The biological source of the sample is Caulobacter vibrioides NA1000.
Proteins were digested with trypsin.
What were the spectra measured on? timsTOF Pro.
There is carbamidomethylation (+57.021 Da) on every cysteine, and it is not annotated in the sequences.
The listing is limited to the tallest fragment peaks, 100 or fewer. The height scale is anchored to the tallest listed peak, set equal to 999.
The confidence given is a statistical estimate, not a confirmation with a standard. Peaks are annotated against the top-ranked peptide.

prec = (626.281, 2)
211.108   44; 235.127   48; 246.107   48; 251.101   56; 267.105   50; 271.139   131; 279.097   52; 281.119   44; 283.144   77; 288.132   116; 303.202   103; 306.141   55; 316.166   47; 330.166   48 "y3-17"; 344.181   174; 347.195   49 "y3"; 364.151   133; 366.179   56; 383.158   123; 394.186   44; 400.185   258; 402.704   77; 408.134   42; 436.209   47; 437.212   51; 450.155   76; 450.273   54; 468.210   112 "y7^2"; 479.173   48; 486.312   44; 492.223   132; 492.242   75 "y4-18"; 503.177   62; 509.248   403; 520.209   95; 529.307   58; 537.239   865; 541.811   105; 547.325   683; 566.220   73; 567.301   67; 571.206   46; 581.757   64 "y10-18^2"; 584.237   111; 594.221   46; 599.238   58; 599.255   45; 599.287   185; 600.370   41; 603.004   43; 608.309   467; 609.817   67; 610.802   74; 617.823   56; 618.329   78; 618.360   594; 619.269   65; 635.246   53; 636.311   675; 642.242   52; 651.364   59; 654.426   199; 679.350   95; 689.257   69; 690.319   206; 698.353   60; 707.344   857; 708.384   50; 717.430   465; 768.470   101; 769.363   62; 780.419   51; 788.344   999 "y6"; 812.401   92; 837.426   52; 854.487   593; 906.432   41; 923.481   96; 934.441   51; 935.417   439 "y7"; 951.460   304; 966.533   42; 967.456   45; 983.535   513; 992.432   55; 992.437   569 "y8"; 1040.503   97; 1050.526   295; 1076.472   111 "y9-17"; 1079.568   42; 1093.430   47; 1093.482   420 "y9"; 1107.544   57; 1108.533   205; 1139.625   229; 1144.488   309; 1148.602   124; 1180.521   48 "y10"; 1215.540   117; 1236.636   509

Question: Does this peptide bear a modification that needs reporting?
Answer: Negative.

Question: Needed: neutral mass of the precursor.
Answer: 1250.547 Da, i.e. (m/z − 1.00728) × 2.

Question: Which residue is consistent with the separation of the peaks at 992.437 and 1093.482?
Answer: The distance between the peaks is 101.045, which fits the residue mass of threonine (T), 101.048.

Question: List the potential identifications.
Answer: ASTGFYDYEAK
Match probability: 0.99

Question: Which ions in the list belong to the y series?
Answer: y3, y6, y7, y8, y9 and y10.

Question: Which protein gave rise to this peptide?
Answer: D-alanine--D-alanine ligase (ddl, Q9A5A9), residues 213 to 223.

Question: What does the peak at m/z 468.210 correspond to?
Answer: At m/z 468.210 the ion is y7^2, which denotes the last 7 residues (FYDYEAK), charge 2+.

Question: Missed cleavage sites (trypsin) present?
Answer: No.